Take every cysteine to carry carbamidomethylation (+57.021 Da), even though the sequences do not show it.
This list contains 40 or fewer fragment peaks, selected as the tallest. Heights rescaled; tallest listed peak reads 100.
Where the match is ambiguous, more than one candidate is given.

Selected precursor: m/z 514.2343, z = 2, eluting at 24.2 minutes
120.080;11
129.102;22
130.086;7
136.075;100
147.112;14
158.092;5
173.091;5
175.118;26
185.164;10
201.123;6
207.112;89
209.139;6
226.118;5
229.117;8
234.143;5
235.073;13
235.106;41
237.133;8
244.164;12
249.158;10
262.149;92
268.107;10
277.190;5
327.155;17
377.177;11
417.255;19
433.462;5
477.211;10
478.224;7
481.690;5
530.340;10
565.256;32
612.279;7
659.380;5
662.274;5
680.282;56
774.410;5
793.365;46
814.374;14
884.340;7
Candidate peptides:
1. AYIDSTDSR (high)
Formula: C42H66N12O18
Calculated mass: 1026.4618 Da
Explained intensity: 68%
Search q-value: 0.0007
From protein: Titin (Ttn, A2ASS6)
Position in protein: 28020-28028
Taxon: Mus musculus
Order taken from the database: A1-Y2
What each peak is:
120.080;11 "unknown"
129.102;22 "unknown"
130.086;7 "unknown"
136.075;100 "immonium Y"
147.112;14 "unknown"
158.092;5 "y(1)-NH3"
173.091;5 "unknown"
175.118;26 "y(1)"
185.164;10 "unknown"
201.123;6 "int(ID-CO)"
207.112;89 "a(2)"
209.139;6 "unknown"
226.118;5 "unknown"
229.117;8 "int(ID)"
234.143;5 "unknown"
235.073;13 "unknown"
235.106;41 "b(2)"
237.133;8 "unknown"
244.164;12 "unknown"
249.158;10 "unknown"
262.149;92 "y(2)"
268.107;10 "unknown"
277.190;5 "unknown"
327.155;17 "unknown"
377.177;11 "y(3)"
417.255;19 "unknown"
433.462;5 "unknown"
477.211;10 "unknown"
478.224;7 "y(4)"
481.690;5 "unknown"
530.340;10 "unknown"
565.256;32 "y(5)"
612.279;7 "unknown"
659.380;5 "unknown"
662.274;5 "y(6)-H2O"
680.282;56 "y(6)"
774.410;5 "unknown"
793.365;46 "y(7)"
814.374;14 "unknown"
884.340;7 "unknown"

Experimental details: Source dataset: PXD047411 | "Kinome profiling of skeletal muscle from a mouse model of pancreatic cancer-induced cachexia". Derived from Mus musculus. Sample conditions: strain: C57BL/6J; material: quadriceps muscle; extract: multiplexed kinase inhibitor bead enrichment. Proteins were cut into peptides with trypsin. The mass spectrometer used was Q Exactive HF, with HCD as the fragmentation method.